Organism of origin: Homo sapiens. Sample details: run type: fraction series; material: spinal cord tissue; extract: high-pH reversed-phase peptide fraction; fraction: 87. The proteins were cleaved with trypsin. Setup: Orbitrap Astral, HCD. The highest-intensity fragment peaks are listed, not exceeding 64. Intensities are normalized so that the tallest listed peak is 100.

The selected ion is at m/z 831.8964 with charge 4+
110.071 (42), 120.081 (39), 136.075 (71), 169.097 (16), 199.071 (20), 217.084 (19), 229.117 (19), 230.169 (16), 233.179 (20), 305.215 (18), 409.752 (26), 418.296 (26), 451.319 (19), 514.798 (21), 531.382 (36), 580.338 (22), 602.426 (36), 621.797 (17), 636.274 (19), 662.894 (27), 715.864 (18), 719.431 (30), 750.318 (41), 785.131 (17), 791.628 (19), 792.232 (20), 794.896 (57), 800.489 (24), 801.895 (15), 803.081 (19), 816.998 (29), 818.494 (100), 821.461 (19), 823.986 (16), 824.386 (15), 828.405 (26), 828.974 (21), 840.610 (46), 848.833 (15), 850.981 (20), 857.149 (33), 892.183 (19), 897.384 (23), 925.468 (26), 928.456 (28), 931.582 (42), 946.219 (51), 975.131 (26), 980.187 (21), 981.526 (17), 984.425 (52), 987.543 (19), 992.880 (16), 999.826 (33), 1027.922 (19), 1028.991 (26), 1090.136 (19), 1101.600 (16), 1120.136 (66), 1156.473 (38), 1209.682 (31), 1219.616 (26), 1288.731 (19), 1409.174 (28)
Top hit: (+304.21)-LLASEIYDILQSSNMADGDSFNEMNSR
Estimated confidence: fairly confident
Modified residues: a TMTpro tag on the N-terminus; Elemental formula: C134[13C]7H223N35[15N]2O51S2; Mass error: -1.4 ppm; Matched intensity: 33%; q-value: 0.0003; Protein match: Armadillo repeat-containing protein 1 (ARMC1, Q9NVT9); Position in protein: 101-127; Protein's organism: Homo sapiens; Precursor neutral mass: 3323.556 Da; Order not fixed by the main ion series: S4-E5, Y7-D8, I9-D17, G18-D19, E23-R27
Ion assignments:
120.081 → imm F
136.075 → imm Y
305.215 → tag ion
418.296 → b1+
531.382 → b2+
602.426 → b3+
636.274 → y5+
750.318 → y6+
800.489 → b5-H2O+
818.494 → b5+
897.384 → y7+
931.582 → b6+
984.425 → y8+
1156.473 → y10+
1209.682 → b8+